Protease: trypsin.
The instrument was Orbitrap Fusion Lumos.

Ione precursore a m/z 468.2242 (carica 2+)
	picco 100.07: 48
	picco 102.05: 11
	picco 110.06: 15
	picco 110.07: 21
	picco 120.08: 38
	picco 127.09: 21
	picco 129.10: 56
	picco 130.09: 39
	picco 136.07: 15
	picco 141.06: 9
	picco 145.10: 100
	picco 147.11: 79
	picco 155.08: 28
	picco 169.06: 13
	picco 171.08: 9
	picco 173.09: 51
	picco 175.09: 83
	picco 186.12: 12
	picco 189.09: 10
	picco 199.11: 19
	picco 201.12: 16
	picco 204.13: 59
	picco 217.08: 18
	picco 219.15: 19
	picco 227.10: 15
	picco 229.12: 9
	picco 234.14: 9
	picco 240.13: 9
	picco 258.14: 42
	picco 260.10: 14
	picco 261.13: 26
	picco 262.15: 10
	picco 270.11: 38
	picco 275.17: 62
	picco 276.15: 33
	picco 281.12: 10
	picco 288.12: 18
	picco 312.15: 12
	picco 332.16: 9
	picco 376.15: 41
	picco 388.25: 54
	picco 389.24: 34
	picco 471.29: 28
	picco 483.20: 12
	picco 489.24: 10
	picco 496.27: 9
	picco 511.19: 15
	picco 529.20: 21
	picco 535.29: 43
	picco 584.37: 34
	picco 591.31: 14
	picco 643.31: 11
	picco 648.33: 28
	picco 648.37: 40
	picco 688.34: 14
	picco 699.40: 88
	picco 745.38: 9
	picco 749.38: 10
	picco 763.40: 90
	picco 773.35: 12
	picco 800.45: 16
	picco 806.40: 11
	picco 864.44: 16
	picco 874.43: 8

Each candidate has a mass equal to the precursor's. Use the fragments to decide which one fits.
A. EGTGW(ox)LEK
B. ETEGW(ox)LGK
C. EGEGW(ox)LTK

A, peptide EGTGW(ox)LEK. In terms of matched b and y ions, the counts are 8 for A, 3 for B and 3 for C.

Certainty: 90%
Peak assignments: 102.05 is a1, 129.10 is y1-H2O, 130.09 is y1-NH3, 147.11 is y1, 169.06 is b2-H2O, 258.14 is y2-H2O, 270.11 is b3-H2O, 276.15 is y2, 288.12 is b3, 389.24 is y3, 529.20 is b5-H2O, 591.31 is y4, 648.33 is y5, 749.38 is y6, 806.40 is y7